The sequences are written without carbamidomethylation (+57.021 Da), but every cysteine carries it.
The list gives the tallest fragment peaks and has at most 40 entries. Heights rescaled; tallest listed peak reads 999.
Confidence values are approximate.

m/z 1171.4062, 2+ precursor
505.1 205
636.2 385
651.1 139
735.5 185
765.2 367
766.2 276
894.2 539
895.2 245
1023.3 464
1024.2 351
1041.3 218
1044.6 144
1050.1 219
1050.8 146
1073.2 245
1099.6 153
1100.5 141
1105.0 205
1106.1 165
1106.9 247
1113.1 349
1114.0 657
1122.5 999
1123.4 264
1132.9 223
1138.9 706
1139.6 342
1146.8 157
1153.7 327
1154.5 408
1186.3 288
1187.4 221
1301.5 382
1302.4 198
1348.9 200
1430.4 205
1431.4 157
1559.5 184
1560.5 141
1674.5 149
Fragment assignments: y4+ at 505.1, y5+ at 636.2, b5-NH3+ at 651.1, y6+ at 765.2, y7+ at 894.2, y8+ at 1023.3, y8+ 13C at 1024.2, b8+ at 1041.3, precursor-H3PO4++ at 1122.5, y9+ at 1186.3, y9+ 13C at 1187.4, y10+ at 1301.5, y10+ 13C at 1302.4, y11+ or b11-H2O+ at 1430.4, y12+ at 1559.5, y12+ 13C at 1560.5, y13+ at 1674.5
Best hit: QGS(ph)WEDEEDYEEEMTDNR
Match probability: 99%
Modifications: phosphorylation on S3 | Intensity explained: 47% | Backbone bonds with an ion: 9 of 17 | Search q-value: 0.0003 | Protein's organism: Mus musculus | Observed mass: 2340.798 Da | Order not shown by the fragments: Q1-E5, T15-R18

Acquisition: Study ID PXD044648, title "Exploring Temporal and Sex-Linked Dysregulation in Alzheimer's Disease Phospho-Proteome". Sample: Mus musculus. Sample details: material: hippocampus; time: 9 months of age; extract: TiO2-enriched phosphopeptides. The proteins underwent trypsin digestion. Instrument used: LTQ Orbitrap Elite. Fragmentation used: CID. The fragment scans are low resolution (about ±0.5 m/z).